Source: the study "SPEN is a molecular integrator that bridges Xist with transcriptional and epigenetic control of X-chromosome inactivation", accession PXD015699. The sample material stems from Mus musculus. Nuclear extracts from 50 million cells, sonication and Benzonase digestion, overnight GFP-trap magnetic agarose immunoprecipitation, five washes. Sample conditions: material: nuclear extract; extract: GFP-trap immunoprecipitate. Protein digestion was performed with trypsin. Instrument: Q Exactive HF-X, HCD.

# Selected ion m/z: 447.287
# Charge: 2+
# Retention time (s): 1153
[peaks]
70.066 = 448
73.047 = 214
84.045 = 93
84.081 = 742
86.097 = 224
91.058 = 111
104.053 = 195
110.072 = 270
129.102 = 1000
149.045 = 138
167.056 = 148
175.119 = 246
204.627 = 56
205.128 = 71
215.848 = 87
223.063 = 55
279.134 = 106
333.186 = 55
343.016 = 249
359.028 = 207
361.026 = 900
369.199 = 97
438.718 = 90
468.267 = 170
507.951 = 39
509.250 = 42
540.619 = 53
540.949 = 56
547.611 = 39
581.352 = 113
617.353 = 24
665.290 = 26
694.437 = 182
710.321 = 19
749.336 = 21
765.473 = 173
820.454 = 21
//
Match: KALIVGHR
Assignment confidence: confident, 99%
Alternative assignments: nothing close
Elemental formula: C40H72N14O9
Matched intensity: 33%
Bonds covered: 6 of 7
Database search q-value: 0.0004
From protein: Large ribosomal subunit protein uL14m (Mrpl14, Q9D1I6)
Residues: 83-90
Protein's organism: Mus musculus
Order not fixed by the main ion series: G6-H7
Annotated peaks:
m/z 84.081: immonium K-NH3
m/z 86.097: immonium L/I
m/z 110.072: immonium H
m/z 175.119: y1
m/z 369.199: y3
m/z 468.267: y4
m/z 581.352: y5
m/z 694.437: y6
m/z 765.473: y7